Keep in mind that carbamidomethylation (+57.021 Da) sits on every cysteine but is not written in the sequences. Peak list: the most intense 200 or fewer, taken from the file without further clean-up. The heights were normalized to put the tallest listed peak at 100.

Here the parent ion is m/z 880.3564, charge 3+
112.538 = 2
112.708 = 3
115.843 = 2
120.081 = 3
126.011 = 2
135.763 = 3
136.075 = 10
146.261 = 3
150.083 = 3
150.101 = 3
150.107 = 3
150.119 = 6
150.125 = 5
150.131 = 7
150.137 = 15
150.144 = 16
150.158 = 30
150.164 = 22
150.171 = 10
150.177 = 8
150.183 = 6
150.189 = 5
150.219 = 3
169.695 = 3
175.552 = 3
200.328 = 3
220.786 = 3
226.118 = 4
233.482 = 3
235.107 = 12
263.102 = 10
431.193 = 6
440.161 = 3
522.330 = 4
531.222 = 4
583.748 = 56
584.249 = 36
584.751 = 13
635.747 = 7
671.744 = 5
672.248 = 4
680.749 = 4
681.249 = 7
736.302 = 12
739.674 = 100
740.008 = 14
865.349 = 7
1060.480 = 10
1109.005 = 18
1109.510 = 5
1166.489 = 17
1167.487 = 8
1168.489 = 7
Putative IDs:
1. QTGDFTFECNCLPGFEGNTCER (tentative, 60%)
2. other (tentative, 40%)
Neutral mass: 2638.047 Da
Annotation: 736.302 y6+, 865.349 y7+, 1166.489 y10+, 583.748 y10++, 531.222 b5-H2O+, 431.193 PGFE internal, 120.081 immonium F, 584.249 y10++ isotope, 584.751 y10++ 2nd isotope, 1167.487 y10+ isotope, 1168.489 y10+ 2nd isotope

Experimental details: Origin (species): Equus caballus. 50 µg of each product digested by modified FASP (3K MWCO filter, DTT reduction, iodoacetamide alkylation) with trypsin or GluC for 16 h, C18 ZipTip desalting; LC-MS/MS on Q Exactive. Experimental condition: material: pregnant mare serum gonadotropin product; product: company C. Digestion of the proteins employed trypsin. For these measurements the instrument was Q Exactive.